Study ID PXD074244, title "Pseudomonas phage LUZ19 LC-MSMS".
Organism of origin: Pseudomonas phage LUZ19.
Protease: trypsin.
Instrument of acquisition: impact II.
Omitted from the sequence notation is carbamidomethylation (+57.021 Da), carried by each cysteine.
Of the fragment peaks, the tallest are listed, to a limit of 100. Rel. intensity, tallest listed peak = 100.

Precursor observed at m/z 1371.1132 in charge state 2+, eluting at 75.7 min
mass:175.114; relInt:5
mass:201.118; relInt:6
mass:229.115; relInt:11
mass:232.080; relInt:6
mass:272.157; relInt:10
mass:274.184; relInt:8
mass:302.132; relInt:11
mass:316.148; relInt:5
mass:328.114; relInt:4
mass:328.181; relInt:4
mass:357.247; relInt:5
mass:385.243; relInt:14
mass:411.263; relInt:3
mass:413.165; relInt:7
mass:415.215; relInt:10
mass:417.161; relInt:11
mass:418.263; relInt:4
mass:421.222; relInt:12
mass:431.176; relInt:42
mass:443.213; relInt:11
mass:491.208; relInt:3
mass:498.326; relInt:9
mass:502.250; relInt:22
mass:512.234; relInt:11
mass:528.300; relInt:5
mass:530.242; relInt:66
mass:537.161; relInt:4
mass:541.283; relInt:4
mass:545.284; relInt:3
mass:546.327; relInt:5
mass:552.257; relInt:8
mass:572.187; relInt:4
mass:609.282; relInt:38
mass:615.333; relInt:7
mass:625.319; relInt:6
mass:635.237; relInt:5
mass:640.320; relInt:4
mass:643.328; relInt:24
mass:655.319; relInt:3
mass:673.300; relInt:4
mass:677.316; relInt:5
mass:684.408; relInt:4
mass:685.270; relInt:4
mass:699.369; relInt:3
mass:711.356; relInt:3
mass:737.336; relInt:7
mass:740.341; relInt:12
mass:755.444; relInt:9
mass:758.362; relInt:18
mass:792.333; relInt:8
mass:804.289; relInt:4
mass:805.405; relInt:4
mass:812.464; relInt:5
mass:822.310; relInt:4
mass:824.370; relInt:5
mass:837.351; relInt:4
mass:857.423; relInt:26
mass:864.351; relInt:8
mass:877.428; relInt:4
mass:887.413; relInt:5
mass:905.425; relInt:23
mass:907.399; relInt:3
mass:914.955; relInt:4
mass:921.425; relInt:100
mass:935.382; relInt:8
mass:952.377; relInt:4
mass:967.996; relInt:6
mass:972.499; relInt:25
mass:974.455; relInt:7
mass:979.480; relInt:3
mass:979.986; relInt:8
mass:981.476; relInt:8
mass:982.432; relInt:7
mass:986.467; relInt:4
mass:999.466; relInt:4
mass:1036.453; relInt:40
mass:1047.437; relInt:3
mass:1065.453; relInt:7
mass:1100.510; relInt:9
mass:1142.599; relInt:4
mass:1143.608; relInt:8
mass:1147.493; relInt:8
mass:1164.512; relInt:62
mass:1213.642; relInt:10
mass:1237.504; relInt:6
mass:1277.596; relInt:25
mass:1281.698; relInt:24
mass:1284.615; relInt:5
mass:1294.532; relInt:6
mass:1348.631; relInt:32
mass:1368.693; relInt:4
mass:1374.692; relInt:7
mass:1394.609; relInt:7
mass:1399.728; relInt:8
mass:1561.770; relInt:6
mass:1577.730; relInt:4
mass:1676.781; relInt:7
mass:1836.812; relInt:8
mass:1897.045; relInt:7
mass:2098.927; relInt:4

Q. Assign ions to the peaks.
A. y2 = 274.184; y3 = 421.222; y4 = 552.257; y5 = 609.282; y6 = 737.336; y7 = 824.370; y8 = 921.425; y9 = 1036.453; y10 = 1164.512; y11 = 1277.596; y12 = 1348.631; y15 = 1561.770; y16 = 1676.781; y17 = 1836.812; y19 = 2098.927; b2 = 229.115; b3 = 316.148; b4 = 431.176; b5 = 530.242; b6 = 643.328; b7 = 758.362; b8 = 905.425; b9 = 1065.453; b11 = 1237.504; b12 = 1294.532; b15 = 1577.730; y5-64 = 545.284; y8-64 = 857.423; y10-64 = 1100.510; y10-17 = 1147.493; b4-18 = 413.165; b5-18 = 512.234; b6-18 = 625.319; b7-18 = 740.341; b8-18 = 887.413; b9-18 = 1047.437; a5 = 502.250; a6 = 615.333; a8 = 877.428; internal SDV = 302.132; internal ISDV = 415.215; internal DVLD = 443.213

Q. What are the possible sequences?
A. DISDVLDFCDGGVAIQDPSQGMM[Oxidation]VR
Confidence: good

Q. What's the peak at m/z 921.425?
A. m/z 921.425 corresponds to y8, i.e. the last 8 residues (PSQGMMVR), charge 1+.

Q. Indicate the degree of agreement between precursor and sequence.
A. The mass error is -0.9 ppm, as the calculated m/z is 1371.1144.

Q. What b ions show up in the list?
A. b2, b3, b4, b5, b6, b7, b8, b9, b11, b12 and b15.

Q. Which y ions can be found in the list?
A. y2, y3, y4, y5, y6, y7, y8, y9, y10, y11, y12, y15, y16, y17 and y19.